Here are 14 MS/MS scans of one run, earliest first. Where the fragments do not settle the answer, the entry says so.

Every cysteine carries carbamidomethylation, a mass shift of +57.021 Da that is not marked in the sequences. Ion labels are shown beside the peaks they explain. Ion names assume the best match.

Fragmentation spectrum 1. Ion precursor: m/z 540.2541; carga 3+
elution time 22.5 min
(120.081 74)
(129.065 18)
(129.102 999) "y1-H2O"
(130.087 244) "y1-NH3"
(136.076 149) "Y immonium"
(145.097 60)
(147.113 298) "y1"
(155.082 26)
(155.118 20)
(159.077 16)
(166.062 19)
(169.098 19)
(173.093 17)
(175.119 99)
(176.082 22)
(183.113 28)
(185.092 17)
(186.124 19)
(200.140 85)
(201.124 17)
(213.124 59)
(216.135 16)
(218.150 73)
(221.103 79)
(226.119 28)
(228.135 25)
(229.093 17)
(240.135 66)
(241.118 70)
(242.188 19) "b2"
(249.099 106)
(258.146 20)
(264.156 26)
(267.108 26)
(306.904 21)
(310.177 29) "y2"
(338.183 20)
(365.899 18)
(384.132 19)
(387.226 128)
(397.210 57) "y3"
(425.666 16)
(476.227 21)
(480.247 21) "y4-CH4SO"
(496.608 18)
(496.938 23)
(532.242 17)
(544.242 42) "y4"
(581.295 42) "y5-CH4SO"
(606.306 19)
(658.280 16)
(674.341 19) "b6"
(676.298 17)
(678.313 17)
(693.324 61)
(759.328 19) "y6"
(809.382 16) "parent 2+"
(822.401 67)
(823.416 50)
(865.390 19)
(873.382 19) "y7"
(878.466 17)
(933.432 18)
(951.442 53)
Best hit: LKETDSANNTM(ox)SYK at M+1
Confidence in the match: very strong, 99%
Other candidates: none
Protein: YD repeat protein (TDE_1558, Q73MF0); Species: Treponema denticola; Neutral mass: 1617.740 Da (M+1 peak)

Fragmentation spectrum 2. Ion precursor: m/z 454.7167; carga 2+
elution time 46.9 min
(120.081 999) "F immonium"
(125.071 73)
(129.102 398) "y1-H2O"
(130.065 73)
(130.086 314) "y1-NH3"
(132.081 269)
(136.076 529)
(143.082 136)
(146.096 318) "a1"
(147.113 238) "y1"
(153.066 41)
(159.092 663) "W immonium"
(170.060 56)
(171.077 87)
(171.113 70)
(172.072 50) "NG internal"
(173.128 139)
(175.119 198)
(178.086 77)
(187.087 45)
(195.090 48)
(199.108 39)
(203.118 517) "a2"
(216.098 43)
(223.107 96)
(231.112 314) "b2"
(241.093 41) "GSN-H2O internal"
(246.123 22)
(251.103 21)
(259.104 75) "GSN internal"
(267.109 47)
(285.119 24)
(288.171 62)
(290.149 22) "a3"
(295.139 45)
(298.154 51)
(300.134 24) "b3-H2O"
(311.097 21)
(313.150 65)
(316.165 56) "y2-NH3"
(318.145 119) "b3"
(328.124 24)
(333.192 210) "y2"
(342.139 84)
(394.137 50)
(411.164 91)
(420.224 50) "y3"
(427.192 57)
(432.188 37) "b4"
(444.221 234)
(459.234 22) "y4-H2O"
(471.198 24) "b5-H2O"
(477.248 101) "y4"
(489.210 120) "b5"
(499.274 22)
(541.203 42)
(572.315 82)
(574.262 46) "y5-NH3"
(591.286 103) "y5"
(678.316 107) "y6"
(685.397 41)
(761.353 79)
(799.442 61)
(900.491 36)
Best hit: (+26)-FGSNGSWK
Confidence in the match: moderate, 80%
Other candidates: none
Neutral mass: 907.419 Da

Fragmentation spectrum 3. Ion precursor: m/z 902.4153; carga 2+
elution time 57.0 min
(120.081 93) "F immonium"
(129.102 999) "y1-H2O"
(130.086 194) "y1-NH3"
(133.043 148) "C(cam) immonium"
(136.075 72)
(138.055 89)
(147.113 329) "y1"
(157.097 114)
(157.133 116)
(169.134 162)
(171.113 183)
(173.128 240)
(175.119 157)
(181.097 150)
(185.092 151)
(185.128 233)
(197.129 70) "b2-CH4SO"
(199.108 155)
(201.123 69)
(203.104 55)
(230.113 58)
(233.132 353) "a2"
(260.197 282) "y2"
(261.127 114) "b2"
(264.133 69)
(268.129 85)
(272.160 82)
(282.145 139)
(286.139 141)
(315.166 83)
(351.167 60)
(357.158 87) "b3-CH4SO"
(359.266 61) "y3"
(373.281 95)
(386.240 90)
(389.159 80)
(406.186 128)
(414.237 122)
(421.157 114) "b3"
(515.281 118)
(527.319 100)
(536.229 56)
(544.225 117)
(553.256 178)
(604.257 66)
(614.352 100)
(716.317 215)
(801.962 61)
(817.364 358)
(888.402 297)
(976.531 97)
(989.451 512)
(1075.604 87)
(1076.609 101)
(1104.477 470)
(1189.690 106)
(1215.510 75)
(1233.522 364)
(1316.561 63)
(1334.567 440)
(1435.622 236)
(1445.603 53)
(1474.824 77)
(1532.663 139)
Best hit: M(ox)LCSNDTKDFTDVLK at M+1
Confidence in the match: very weak, 30%
Other candidates: M(ox)LCSN(deam)DTKDFTDVLK (very weak, 10%)
Either deamidation, or the instrument picked a heavier isotope.
Neutral mass: 1802.816 Da (M+1 peak)

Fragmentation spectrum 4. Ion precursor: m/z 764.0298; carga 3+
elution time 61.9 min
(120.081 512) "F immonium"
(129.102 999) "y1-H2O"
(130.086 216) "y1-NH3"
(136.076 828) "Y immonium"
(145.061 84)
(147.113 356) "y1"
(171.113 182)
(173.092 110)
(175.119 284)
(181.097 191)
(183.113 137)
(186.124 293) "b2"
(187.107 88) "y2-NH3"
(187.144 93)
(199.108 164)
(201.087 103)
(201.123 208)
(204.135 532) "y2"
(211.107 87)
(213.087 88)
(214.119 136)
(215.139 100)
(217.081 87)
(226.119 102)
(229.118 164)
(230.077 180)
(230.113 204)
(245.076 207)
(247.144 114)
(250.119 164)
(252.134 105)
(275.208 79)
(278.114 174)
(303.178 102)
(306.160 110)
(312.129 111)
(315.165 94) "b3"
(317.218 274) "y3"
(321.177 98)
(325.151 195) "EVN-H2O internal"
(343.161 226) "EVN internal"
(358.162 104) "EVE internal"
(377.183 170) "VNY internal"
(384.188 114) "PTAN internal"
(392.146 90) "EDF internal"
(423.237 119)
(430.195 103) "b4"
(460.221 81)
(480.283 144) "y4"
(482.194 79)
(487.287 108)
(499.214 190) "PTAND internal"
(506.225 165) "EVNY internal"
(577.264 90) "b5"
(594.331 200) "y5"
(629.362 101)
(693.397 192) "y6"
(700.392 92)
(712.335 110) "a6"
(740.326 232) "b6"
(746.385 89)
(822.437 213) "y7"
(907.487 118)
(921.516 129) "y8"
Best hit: GKEDFYPTANDEVEVNYIGK at M+2
Confidence in the match: strong, 95%
Other candidates: none
Protein: Peptidyl-prolyl cis-trans isomerase (TDE_2287, Q73KD1); Species: Treponema denticola; Neutral mass: 2289.068 Da (M+2 peak)

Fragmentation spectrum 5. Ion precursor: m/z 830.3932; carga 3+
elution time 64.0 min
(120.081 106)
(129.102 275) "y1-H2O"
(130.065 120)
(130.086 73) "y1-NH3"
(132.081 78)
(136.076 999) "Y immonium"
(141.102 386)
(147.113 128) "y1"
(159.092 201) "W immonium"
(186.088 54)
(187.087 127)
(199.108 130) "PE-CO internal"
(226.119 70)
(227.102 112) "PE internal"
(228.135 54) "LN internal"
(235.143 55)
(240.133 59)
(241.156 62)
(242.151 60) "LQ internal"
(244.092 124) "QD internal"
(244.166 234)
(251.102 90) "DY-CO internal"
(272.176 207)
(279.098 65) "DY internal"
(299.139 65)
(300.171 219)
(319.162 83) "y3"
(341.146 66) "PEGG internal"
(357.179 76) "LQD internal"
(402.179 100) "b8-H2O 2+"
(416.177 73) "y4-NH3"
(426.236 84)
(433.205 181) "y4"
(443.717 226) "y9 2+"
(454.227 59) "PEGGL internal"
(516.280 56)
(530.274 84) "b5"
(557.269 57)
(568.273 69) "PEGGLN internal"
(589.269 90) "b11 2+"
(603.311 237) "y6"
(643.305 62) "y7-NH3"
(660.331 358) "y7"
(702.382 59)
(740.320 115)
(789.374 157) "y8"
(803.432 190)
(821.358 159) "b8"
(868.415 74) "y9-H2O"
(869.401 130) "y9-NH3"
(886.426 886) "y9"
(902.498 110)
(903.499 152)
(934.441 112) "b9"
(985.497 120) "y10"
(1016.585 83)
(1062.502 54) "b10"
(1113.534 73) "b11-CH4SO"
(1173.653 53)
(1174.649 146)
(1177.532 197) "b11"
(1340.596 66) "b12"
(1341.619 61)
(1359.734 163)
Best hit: KGSWAGSM(ox)LQDYYVPEGGLNGDK at M+1
Confidence in the match: strong, 90%
Other candidates: none
Protein: Protease complex-associated polypeptide (prcA, F7ITJ4); Species: Treponema denticola; Neutral mass: 2488.158 Da (M+1 peak)

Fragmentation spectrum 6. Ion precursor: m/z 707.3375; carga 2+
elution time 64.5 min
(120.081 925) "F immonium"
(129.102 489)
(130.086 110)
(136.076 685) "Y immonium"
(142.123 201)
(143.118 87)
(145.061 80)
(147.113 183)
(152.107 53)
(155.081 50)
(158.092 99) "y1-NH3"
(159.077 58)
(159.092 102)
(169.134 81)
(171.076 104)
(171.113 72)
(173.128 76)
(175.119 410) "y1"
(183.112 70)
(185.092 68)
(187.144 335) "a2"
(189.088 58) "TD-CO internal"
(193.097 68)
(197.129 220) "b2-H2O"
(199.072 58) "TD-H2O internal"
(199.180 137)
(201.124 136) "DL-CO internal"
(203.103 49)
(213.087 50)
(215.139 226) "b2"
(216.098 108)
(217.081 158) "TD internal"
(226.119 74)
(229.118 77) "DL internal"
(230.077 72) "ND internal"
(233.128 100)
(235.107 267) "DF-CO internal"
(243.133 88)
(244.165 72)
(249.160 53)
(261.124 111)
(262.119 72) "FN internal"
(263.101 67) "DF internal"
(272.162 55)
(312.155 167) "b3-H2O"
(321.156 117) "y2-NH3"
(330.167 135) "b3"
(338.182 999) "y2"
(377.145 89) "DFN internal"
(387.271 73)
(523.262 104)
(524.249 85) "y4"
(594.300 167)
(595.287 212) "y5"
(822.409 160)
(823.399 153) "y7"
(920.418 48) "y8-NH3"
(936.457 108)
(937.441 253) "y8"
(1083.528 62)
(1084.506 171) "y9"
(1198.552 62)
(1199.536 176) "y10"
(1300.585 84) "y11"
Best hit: ITDFNDLAAN(deam)YR
Confidence in the match: strong, 95%
Other candidates: none
Protein: Cytoplasmic filament protein A (cfpA, Q73PF7); Species: Treponema denticola; Neutral mass: 1412.660 Da

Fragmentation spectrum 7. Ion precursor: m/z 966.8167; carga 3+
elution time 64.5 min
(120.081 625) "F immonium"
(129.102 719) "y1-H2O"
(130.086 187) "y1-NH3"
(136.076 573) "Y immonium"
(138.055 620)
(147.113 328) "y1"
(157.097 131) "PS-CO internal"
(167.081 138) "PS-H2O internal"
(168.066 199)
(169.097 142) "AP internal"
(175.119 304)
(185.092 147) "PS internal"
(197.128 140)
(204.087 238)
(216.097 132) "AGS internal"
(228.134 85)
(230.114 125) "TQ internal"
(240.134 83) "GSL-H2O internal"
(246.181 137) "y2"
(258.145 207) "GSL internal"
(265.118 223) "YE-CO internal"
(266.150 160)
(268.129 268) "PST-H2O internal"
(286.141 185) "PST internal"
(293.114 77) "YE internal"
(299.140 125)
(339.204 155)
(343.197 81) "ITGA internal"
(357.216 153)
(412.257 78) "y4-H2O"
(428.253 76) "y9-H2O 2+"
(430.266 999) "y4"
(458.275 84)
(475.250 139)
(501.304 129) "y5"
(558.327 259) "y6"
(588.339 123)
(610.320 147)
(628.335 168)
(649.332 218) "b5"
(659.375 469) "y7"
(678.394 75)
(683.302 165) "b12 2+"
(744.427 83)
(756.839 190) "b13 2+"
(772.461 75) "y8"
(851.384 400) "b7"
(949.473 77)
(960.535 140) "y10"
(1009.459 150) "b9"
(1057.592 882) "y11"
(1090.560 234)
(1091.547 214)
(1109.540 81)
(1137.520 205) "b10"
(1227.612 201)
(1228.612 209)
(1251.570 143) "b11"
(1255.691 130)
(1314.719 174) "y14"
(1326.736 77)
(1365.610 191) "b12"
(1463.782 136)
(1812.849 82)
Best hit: LSRYESDGTQNNFAGSLPSTITGAPSVK at M+1
Confidence in the match: very strong, 99%
Other candidates: none
Protein: Surface antigen, putative (TDE_1636, Q73M73); Species: Treponema denticola; Neutral mass: 2897.428 Da (M+1 peak)

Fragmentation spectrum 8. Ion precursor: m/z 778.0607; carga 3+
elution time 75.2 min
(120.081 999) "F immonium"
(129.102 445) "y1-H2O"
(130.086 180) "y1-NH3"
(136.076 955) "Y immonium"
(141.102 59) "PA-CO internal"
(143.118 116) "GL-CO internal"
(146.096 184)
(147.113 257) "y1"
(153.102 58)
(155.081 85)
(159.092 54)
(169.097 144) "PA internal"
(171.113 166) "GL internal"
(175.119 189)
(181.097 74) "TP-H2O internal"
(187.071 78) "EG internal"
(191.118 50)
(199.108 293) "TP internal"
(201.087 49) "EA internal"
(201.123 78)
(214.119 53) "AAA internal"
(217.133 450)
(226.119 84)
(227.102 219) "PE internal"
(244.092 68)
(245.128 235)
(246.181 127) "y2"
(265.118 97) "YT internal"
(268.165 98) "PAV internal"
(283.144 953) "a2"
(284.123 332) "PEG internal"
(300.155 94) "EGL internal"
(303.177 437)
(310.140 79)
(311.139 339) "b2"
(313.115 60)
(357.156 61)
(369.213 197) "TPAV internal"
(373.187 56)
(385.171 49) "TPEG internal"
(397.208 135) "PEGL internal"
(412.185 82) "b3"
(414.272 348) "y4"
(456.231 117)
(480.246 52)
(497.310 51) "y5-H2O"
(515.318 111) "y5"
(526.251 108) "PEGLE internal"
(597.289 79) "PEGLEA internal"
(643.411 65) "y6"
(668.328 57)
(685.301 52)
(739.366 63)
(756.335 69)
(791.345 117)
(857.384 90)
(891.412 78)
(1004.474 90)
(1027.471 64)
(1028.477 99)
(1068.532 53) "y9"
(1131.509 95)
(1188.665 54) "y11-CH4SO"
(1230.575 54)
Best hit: FYTPEGLEAAALDM(ox)YKTPAVK at M+1
Confidence in the match: strong, 90%
Other candidates: none
Protein: Outer membrane hemin-binding protein A (TDE_2056, Q73L10); Species: Treponema denticola; Neutral mass: 2331.160 Da (M+1 peak)

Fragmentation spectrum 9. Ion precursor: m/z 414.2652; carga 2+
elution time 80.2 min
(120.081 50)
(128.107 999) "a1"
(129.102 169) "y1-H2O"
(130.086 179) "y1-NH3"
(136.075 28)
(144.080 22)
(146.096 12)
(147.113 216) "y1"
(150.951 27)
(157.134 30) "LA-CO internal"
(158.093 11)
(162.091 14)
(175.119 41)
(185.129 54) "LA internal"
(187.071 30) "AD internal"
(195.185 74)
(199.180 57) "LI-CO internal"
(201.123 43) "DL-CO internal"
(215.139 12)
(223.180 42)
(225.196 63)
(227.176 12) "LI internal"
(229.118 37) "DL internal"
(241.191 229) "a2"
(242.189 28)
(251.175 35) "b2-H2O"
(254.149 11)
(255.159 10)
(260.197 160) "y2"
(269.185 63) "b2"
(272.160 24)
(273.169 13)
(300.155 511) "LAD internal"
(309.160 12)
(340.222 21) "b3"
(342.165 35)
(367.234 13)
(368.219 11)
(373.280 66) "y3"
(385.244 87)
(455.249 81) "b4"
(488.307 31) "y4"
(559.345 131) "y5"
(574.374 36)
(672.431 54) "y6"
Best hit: (ac)-LLADLIK
Confidence in the match: strong, 90%
Other candidates: none
Neutral mass: 826.516 Da

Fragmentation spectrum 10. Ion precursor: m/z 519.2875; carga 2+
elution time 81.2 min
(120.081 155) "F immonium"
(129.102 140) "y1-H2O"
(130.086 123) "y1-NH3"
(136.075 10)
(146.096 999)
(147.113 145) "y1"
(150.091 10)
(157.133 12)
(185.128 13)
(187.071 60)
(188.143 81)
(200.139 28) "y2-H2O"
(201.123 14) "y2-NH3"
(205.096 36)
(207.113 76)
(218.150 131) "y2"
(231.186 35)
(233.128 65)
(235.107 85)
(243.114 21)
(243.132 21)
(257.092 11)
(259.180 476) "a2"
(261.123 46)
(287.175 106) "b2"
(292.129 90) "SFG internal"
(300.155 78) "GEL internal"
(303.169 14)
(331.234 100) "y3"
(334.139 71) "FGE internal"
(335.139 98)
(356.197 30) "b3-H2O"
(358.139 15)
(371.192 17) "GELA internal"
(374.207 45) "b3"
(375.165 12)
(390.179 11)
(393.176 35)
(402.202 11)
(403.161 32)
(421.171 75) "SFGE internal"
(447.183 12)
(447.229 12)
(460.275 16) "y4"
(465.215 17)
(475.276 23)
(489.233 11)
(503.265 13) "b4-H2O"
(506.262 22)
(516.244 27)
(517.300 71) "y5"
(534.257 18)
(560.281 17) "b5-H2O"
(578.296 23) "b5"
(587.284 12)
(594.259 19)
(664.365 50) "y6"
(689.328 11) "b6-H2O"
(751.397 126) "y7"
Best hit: (+26)-IFSFGELAK
Confidence in the match: strong, 90%
Other candidates: none
Protein: AMP-binding protein (TDE_0040, Q73RP5); Species: Treponema denticola; Neutral mass: 1036.560 Da

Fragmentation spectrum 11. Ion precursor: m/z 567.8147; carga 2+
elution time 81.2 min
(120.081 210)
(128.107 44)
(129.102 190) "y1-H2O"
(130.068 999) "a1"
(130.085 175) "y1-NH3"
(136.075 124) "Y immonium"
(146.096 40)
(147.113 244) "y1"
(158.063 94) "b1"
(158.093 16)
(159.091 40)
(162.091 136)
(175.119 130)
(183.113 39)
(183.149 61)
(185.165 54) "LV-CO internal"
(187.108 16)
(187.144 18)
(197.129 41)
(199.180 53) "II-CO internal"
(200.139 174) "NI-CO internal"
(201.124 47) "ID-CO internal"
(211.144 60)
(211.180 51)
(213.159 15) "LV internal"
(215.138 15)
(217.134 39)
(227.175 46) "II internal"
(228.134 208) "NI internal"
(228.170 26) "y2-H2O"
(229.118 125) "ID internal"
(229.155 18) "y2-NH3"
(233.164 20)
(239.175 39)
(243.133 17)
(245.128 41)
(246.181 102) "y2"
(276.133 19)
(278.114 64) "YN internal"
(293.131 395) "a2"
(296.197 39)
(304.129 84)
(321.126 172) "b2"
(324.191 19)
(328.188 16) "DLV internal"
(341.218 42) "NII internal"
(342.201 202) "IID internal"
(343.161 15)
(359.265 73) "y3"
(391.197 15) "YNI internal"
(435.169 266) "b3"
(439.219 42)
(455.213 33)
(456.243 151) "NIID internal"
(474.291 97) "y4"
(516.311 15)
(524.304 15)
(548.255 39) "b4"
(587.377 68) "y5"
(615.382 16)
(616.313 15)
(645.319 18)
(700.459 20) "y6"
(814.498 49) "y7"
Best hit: (+26)-MYNIIDLVK
Confidence in the match: strong, 90%
Other candidates: none
Protein: Amidohydrolase family protein (TDE_0146, Q73RE3); Species: Treponema denticola; Neutral mass: 1133.615 Da

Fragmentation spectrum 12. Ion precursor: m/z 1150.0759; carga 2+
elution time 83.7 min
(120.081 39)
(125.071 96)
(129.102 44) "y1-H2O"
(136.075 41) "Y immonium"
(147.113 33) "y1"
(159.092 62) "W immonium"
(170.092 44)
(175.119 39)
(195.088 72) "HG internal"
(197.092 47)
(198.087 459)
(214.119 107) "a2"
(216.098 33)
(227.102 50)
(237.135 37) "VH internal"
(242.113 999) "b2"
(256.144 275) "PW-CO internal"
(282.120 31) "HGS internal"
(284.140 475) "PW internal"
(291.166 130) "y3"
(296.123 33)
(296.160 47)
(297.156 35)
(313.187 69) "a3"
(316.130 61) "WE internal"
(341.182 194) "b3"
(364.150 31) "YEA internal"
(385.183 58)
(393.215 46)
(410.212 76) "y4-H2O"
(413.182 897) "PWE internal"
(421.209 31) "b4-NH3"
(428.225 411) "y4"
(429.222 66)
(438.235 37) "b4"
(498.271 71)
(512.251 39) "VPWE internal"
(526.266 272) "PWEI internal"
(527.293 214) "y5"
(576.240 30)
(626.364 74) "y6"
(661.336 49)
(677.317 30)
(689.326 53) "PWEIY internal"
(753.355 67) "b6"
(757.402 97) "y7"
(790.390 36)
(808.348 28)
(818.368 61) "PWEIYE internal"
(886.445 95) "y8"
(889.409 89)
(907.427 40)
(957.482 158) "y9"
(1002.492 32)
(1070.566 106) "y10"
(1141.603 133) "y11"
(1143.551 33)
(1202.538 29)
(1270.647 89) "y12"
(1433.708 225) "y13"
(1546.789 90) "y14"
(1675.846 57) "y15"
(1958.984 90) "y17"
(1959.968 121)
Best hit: (+26)-TNVPWEIYEALAEMVVHGSK
Confidence in the match: weak, 60%
Other candidates: none
Neutral mass: 2298.137 Da

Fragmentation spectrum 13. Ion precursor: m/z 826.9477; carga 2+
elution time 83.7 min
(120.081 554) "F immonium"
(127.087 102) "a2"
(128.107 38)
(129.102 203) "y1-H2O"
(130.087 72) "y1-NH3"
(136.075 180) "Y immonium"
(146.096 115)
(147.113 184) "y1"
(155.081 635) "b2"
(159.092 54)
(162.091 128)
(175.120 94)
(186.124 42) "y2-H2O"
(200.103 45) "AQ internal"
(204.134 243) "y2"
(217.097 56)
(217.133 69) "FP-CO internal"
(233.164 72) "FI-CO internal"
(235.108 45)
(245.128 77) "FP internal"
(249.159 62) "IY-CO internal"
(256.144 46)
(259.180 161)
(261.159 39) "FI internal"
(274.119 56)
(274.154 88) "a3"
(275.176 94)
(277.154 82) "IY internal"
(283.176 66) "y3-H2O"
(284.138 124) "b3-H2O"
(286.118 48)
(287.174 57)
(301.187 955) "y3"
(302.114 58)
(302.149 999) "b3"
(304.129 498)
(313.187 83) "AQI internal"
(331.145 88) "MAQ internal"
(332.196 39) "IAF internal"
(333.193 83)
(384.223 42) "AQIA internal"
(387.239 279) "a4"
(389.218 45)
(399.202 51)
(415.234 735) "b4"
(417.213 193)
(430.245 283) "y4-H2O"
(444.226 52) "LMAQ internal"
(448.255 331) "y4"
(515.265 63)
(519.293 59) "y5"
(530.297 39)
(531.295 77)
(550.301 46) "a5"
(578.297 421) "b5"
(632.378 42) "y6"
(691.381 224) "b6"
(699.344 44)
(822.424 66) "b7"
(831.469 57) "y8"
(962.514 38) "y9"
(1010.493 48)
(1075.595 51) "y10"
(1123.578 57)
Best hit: (+26)-AGFIYLMAQIAFPGK
Confidence in the match: strong, 90%
Other candidates: none
Protein: Outer membrane protein beta-barrel domain-containing protein (TDE_2673, Q73JA2); Species: Treponema denticola; Neutral mass: 1651.881 Da

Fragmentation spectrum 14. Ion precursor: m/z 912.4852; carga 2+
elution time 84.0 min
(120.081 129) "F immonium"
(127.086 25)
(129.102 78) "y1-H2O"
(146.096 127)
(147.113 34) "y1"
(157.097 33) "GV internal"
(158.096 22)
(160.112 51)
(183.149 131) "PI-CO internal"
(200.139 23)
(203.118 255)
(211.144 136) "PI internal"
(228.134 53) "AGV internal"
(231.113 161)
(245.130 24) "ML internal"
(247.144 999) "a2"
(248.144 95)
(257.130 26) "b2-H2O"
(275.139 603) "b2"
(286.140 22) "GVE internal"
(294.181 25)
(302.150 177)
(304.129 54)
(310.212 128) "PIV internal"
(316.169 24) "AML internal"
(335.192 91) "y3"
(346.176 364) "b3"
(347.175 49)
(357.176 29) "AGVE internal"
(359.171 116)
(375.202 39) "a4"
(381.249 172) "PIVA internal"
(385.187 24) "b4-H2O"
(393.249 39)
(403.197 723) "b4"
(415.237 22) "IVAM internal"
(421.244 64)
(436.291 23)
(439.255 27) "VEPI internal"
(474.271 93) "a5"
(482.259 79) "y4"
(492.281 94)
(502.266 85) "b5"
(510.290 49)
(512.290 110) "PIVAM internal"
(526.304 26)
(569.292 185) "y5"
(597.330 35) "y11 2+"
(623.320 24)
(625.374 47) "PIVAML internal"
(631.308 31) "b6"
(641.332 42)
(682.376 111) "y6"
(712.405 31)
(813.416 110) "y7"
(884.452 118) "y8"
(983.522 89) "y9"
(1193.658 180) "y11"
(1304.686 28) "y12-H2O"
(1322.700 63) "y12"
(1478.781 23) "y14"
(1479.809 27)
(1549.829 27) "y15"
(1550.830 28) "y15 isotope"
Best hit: (+26)-TFAGVEPIVAMLSFSTK
Confidence in the match: strong, 90%
Other candidates: none
Protein: Phosphate acetyltransferase (pta, Q73RP3); Species: Treponema denticola; Neutral mass: 1822.956 Da

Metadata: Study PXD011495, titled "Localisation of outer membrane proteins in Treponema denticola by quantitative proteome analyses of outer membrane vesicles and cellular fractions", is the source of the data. Origin (species): Treponema denticola ATCC 35405. Experimental condition: strain: ATCC 35405. The sample was digested using trypsin. Instrument used: Q Exactive.